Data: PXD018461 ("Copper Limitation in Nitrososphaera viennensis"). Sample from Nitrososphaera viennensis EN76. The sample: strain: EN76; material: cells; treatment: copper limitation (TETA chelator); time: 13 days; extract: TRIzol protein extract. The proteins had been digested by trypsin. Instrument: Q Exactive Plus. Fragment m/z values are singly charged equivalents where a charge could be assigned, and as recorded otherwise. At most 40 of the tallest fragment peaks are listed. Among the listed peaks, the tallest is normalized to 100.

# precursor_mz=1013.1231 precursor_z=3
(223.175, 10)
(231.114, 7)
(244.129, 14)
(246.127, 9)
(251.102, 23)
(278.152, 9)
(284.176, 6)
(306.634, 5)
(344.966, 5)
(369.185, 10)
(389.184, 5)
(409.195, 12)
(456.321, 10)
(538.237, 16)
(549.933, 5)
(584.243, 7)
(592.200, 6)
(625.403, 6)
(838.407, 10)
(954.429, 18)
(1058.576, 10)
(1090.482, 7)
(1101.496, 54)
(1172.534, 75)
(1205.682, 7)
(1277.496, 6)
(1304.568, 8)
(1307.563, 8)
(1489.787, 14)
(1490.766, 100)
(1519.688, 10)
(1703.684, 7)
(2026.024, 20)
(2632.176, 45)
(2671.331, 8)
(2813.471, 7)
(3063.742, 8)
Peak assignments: 278.152 y2 +MK, 409.195 y3 +M, 538.237 y4 +E, 954.429 y8, 1101.496 y9 +F, 1172.534 y10 +A, 1519.688 b13, 1307.563 y23-NH3²⁺, 389.184 b3-H2O, 251.102 a2, 369.185 int PDR
Ranked matches:
* DYKPDRPMSPFGQNTMAFSSIEEMMK (0.90)
Calculated monoisotopic mass: 3036.3490 Da; Backbone bonds with an ion: 7 of 25; Source protein: Arcadin 1 domain-containing protein (NVIE_006480, A0A060HNT5); Residues: 29-54; Protein's organism: Nitrososphaera viennensis; Precursor neutral mass: 3036.347 Da; Residues the ladder does not order: D1-Q13, N14-M16, S19-E22, M25-K26